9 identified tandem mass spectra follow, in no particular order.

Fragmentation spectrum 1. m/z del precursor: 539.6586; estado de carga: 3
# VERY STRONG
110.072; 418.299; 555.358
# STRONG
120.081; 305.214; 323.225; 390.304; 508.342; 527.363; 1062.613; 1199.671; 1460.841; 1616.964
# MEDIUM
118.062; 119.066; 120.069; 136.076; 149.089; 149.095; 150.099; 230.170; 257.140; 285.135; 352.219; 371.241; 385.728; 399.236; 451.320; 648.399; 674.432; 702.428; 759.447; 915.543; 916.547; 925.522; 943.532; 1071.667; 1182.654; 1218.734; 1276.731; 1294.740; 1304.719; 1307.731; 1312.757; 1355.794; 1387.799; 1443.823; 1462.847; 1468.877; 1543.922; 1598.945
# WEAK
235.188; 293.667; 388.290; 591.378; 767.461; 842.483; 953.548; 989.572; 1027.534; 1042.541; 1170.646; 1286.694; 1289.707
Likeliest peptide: [+304.2071]-LHFGHNRK[+304.2071]
Conf.: probable, 95%
Other candidates: none
Explained intensity: 55%
Bond coverage: 5 of 7
Protein match: Calcium-binding mitochondrial carrier protein Aralar1 (SLC25A12, A0A9F2QY69)
Assignments: {"110.072": "H immonium", "418.299": "b1", "555.358": "b2", "120.081": "F immonium", "1199.671": "y7", "1062.613": "y6", "1616.964": "p", "390.304": "a1", "527.363": "a2", "305.214": "intact tag", "285.135": "internal HF", "759.447": "b4", "257.140": "internal HF-CO", "915.543": "y5", "451.320": "y1", "674.432": "a3", "702.428": "b3", "1182.654": "y7-NH3"}

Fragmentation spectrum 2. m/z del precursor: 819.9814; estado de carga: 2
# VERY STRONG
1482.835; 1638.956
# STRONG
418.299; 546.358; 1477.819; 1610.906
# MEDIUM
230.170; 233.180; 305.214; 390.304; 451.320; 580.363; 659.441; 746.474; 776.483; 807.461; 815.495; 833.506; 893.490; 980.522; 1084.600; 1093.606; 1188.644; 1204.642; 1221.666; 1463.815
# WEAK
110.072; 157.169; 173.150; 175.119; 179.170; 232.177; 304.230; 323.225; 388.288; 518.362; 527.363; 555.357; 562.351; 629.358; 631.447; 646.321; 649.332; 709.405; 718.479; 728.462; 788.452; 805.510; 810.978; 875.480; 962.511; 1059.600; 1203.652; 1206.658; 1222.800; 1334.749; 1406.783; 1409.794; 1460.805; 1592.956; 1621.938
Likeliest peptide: [+304.2071]-LQLSSPEEK[+304.2071]
Conf.: secure, 99%
Other candidates: none
Explained intensity: 61%
Bond coverage: 8 of 8
Protein match: PCI domain-containing protein 2 (PCID2, A0A9F2Q398)
Assignments: {"1638.956": "p", "418.299": "b1", "546.358": "b2", "980.522": "y6", "451.320": "y1", "659.441": "b3", "746.474": "b4", "833.506": "b5", "305.214": "intact tag", "893.490": "y5", "390.304": "a1", "1093.606": "y7", "815.495": "b5-H2O", "1221.666": "y8", "580.363": "y2", "1188.644": "b8", "1204.642": "y8-NH3", "1059.600": "b7", "631.447": "a3", "810.978": "p-H2O++", "728.462": "b4-H2O", "518.362": "a2", "805.510": "a5", "709.405": "y3", "1203.652": "y8-H2O", "718.479": "a4", "562.351": "y2-H2O", "962.511": "y6-H2O", "875.480": "y5-H2O", "788.452": "y4-H2O"}

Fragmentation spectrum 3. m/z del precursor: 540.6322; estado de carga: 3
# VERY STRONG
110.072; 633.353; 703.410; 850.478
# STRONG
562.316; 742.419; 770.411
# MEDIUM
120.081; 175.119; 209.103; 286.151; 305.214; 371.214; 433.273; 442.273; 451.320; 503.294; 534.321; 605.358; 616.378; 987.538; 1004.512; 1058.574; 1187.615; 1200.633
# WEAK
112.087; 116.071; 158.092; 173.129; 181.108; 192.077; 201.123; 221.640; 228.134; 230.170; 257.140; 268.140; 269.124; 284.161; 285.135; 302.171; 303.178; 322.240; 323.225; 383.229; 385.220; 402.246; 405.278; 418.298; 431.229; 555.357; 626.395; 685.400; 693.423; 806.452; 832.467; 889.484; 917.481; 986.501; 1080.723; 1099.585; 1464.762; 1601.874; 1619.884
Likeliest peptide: [+304.2071]-QEAHFSLTVQR
Conf.: secure, 99%
Other candidates: none
Explained intensity: 90%
Bond coverage: 10 of 10
Protein match: Titin (TTN, A0A9F5I8Y1)
Assignments: {"110.072": "H immonium", "633.353": "b3", "850.478": "y7", "703.410": "y6", "562.316": "b2", "742.419": "a4", "770.411": "b4", "433.273": "b1", "175.119": "y1", "987.538": "y8", "616.378": "y5", "605.358": "a3", "503.294": "y4", "120.081": "F immonium", "286.151": "y2-NH3", "1004.512": "b6", "1187.615": "y10", "1200.633": "b8-H2O", "534.321": "a2", "305.214": "intact tag", "1058.574": "y9", "209.103": "internal AH", "832.467": "y7-H2O", "285.135": "internal HF", "986.501": "b6-H2O", "1619.884": "p", "257.140": "internal HF-CO", "181.108": "internal AH-CO", "917.481": "b5", "402.246": "y3", "303.178": "y2", "284.161": "internal SLT-H2O", "173.129": "internal SL-CO", "158.092": "y1-NH3", "302.171": "internal SLT", "201.123": "internal SL", "889.484": "a5", "385.220": "y3-NH3", "228.134": "internal VQ", "405.278": "a1", "1099.585": "b7-H2O", "685.400": "y6-H2O", "112.087": "R-NH3 immonium"}

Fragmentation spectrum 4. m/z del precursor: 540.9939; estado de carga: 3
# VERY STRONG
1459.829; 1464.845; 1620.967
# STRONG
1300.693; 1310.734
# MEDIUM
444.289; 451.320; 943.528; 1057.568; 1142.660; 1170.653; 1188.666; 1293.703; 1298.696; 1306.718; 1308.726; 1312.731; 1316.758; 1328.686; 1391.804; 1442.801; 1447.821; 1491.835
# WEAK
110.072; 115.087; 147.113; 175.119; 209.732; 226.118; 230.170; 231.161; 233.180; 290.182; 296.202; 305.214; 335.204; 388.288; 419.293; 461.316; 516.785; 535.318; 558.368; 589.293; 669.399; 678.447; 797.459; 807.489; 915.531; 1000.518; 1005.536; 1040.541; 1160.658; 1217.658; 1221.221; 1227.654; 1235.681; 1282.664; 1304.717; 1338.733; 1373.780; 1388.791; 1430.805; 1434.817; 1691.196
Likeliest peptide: [+304.2071]-RPQQENIK[+304.2071]
Conf.: probable, 90%
Other candidates: none
Explained intensity: 30%
Bond coverage: 6 of 7
Protein match: Agrin (AGRN, A0A9F2QBI9)
Assignments: {"1620.967": "p", "1057.568": "b6", "1142.660": "a7", "451.320": "y1", "1170.653": "b7", "943.528": "b5", "678.447": "y3", "915.531": "a5", "1160.658": "y7", "461.316": "b1", "305.214": "intact tag", "669.399": "b3-NH3", "797.459": "b4-NH3", "807.489": "y4", "1040.541": "b6-NH3", "335.204": "b3-NH3++", "558.368": "b2", "231.161": "b1++", "535.318": "p-NH3+++"}

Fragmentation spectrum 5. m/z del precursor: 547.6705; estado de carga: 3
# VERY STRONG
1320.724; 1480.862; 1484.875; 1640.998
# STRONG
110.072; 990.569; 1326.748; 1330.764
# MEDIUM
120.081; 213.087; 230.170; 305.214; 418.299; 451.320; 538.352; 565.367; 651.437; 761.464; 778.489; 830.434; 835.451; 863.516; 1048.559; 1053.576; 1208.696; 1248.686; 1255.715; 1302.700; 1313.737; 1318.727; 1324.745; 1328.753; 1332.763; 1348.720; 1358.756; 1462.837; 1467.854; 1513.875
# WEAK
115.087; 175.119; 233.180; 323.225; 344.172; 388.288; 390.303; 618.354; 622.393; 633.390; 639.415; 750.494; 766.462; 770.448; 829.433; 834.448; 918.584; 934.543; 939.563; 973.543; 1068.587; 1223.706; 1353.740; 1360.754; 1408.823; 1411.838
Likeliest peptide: [+304.2071]-IFGRPDLSK[+304.2071]
Conf.: secure, 99%
Other candidates: none
Explained intensity: 29%
Bond coverage: 8 of 8
Protein match: Inactive hydroxysteroid dehydrogenase-like protein 1 (HSDL1, A0A9F5N155)
Assignments: {"1640.998": "p", "990.569": "b6", "418.299": "b1", "651.437": "y3", "863.516": "y5", "538.352": "y2", "451.320": "y1", "305.214": "intact tag", "778.489": "b4", "761.464": "b4-NH3", "120.081": "F immonium", "565.367": "b2", "390.303": "a1", "973.543": "b6-NH3", "1223.706": "y8", "766.462": "y4", "750.494": "a4", "622.393": "b3"}

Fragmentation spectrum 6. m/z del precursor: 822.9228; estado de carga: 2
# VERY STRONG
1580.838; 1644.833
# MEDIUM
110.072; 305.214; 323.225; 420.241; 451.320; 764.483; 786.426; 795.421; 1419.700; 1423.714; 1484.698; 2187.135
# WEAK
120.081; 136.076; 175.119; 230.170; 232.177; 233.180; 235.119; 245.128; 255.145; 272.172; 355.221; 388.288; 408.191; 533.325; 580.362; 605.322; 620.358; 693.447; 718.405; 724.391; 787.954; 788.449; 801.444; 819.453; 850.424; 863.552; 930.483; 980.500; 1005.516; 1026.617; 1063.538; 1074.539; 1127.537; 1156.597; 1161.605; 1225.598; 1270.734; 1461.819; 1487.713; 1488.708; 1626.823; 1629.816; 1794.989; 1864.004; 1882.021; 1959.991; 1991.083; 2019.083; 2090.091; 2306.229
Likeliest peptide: [+304.2071]-DLFDNAM[+15.9949]FVPR
Conf.: probable, 90%
Other candidates: none
Explained intensity: 31%
Bond coverage: 7 of 10
Protein match: Large ribosomal subunit protein mL38 (MRPL38, A0A9F2R6D7)
Assignments: {"1644.833": "p", "420.241": "b1", "786.426": "y7-CH4SO", "305.214": "intact tag", "795.421": "b4", "1161.605": "y10-CH4SO", "850.424": "y7", "175.119": "y1", "120.081": "F immonium", "272.172": "y2", "255.145": "y2-NH3", "980.500": "b6", "533.325": "b2", "1225.598": "y10", "1127.537": "b7", "1063.538": "b7-CH4SO"}

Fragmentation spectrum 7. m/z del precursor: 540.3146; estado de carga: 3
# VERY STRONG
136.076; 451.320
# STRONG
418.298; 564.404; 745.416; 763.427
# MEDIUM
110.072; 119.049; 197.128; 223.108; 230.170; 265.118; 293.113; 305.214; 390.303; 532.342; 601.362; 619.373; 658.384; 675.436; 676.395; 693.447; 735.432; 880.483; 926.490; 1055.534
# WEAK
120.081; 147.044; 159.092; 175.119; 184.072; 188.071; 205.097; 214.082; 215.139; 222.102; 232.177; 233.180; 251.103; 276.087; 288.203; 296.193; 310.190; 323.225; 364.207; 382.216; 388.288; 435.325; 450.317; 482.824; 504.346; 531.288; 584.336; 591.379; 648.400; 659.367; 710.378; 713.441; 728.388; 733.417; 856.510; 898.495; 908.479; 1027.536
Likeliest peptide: [+304.2071]-LNSGSYELK[+304.2071]
Conf.: secure, 99%
Other candidates: none
Explained intensity: 83%
Bond coverage: 8 of 8
Protein match: Titin (TTN, A0A9F5I8Y1)
Assignments: {"136.076": "Y immonium", "451.320": "y1", "564.404": "y2", "745.416": "b5-H2O", "763.427": "b5", "418.298": "b1", "676.395": "b4", "532.342": "b2", "693.447": "y3", "735.432": "a5", "601.362": "b3-H2O", "305.214": "intact tag", "293.113": "internal YE", "1055.534": "b7", "926.490": "b6", "675.436": "y3-H2O", "619.373": "b3", "223.108": "internal SY-CO", "390.303": "a1", "265.118": "internal YE-CO", "658.384": "b4-H2O", "898.495": "a6", "908.479": "b6-H2O", "251.103": "internal SY", "856.510": "y4", "1027.536": "a7", "591.379": "a3", "659.367": "b4-NH3", "648.400": "a4", "504.346": "a2"}

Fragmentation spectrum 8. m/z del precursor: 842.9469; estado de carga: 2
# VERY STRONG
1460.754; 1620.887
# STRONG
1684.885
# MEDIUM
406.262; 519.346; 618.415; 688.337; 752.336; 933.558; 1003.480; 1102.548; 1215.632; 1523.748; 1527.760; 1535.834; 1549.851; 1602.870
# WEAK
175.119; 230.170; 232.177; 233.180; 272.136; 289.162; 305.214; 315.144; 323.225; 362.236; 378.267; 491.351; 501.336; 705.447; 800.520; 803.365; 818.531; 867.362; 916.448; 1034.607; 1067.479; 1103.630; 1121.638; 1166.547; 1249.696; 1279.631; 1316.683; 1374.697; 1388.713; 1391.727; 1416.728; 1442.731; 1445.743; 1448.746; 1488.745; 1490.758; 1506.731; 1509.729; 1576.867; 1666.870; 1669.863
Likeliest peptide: [+304.2071]-TIVSLDTSQM[+15.9949]NR
Conf.: secure, 99%
Other candidates: none
Explained intensity: 37%
Bond coverage: 11 of 11
Protein match: Alkylglycerone-phosphate synthase (AGPS, A0A9F2QC21)
Assignments: {"1684.885": "p", "688.337": "y6-CH4SO", "406.262": "b1", "933.558": "b6", "519.346": "b2", "752.336": "y6", "618.415": "b3", "1003.480": "y9-CH4SO", "1215.632": "y11-CH4SO", "1102.548": "y10-CH4SO", "175.119": "y1", "305.214": "intact tag", "705.447": "b4", "1067.479": "y9", "1166.547": "y10", "818.531": "b5", "803.365": "y7-CH4SO", "272.136": "y2-NH3", "491.351": "a2", "289.162": "y2", "1121.638": "b8", "1103.630": "b8-H2O", "1279.631": "y11", "501.336": "b2-H2O", "378.267": "a1", "916.448": "y8-CH4SO", "1249.696": "b9", "1034.607": "b7", "867.362": "y7", "800.520": "b5-H2O"}

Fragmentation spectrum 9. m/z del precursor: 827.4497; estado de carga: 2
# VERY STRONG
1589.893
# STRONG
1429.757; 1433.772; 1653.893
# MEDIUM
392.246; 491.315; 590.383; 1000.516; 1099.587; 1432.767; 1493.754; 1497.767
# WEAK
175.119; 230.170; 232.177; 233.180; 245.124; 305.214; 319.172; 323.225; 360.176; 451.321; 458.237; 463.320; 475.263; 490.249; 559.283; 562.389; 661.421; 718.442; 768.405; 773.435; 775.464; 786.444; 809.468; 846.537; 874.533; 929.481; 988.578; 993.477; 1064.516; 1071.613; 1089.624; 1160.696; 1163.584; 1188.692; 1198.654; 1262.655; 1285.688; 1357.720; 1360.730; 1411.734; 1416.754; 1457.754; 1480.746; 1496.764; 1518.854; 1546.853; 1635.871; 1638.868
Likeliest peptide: [+304.2071]-SVVAGGVNTVM[+15.9949]GSR
Conf.: secure, 99%
Other candidates: none
Explained intensity: 34%
Bond coverage: 12 of 13
Protein match: Perilipin (LOC103068256, A0A9F2QZ30)
Assignments: {"1653.893": "p", "1000.516": "y11-CH4SO", "392.246": "b1", "590.383": "b3", "491.315": "b2", "1099.587": "y12-CH4SO", "1198.654": "y13-CH4SO", "929.481": "y10-CH4SO", "1160.696": "a10", "175.119": "y1", "661.421": "b4", "305.214": "intact tag", "874.533": "b7", "1089.624": "b9", "1071.613": "b9-H2O", "1064.516": "y11", "775.464": "b6", "993.477": "y10", "1163.584": "y12", "463.320": "a2", "319.172": "y3", "988.578": "b8", "846.537": "a7", "718.442": "b5", "1188.692": "b10", "245.124": "y2-NH3", "562.389": "a3", "1262.655": "y13"}

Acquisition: In terms of species, the sample is from Python bivittatus. Cleaved with trypsin. Acquisition instrument: Q Exactive HF-X. Charge deconvolution was applied to those fragments whose charge was readable.